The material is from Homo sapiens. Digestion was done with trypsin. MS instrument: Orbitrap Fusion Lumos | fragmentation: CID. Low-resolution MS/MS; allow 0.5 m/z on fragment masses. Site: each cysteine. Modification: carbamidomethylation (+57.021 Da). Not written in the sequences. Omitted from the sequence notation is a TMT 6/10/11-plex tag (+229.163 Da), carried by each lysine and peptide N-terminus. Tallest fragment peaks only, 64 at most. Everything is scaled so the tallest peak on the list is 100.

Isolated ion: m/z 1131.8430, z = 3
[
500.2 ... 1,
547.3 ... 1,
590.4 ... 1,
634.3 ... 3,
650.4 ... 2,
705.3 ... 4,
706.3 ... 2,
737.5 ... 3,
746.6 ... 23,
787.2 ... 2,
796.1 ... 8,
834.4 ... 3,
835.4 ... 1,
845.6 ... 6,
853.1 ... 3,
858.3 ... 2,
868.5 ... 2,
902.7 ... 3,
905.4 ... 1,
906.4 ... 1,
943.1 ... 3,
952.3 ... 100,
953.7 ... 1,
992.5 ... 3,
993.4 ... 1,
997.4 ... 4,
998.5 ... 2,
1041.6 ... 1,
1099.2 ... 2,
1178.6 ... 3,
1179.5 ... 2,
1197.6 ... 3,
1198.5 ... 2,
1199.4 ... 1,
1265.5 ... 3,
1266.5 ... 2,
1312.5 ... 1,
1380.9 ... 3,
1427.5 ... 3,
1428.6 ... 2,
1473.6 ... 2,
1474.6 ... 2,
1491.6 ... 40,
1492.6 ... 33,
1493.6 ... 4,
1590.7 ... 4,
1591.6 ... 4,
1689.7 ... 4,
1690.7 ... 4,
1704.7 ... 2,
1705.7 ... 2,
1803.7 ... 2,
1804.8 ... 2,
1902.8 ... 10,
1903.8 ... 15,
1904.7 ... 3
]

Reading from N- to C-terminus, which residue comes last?
Arginine, R.

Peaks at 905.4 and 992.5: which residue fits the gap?
Gap of 87.1 observed, consistent with residue mass 87.0 for serine (S).

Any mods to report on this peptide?
No, none.

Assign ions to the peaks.
547.3 (y5), 634.3 (y6), 705.3 (y7), 706.3 (y7 13C), 746.6 (y15(2+)), 834.4 (y8), 835.4 (y8 13C), 853.1 (y17(2+)), 905.4 (y9), 943.1 (b15-18(2+)), 952.3 (b15(2+)), 992.5 (y10), 993.4 (y10 13C), 997.4 (b7), 998.5 (b7 13C), 1178.6 (y12), 1197.6 (b9), 1198.5 (b9 13C), 1265.5 (y13), 1266.5 (y13 13C), 1312.5 (b10), 1427.5 (b11), 1428.6 (b11 13C), 1491.6 (y15), 1492.6 (y15 13C), 1689.7 (b13), 1690.7 (b13 13C), 1704.7 (y17), 1705.7 (y17 13C), 1902.8 (b15)

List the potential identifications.
1. DSAFSMESIDDYVNVPESGESAEASLDGSR - 0.99

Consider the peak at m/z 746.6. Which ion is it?
The identity of the m/z 746.6 peak is y15(2+): the last 15 residues (PESGESAEASLDGSR), charge 2+.

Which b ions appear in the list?
b7, b9, b10, b11, b13 and b15.

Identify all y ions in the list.
y5, y6, y7, y8, y9, y10, y12, y13, y15 and y17.

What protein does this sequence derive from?
Linker for activation of T-cells family member 1 (LAT, O43561), residues 189 to 218.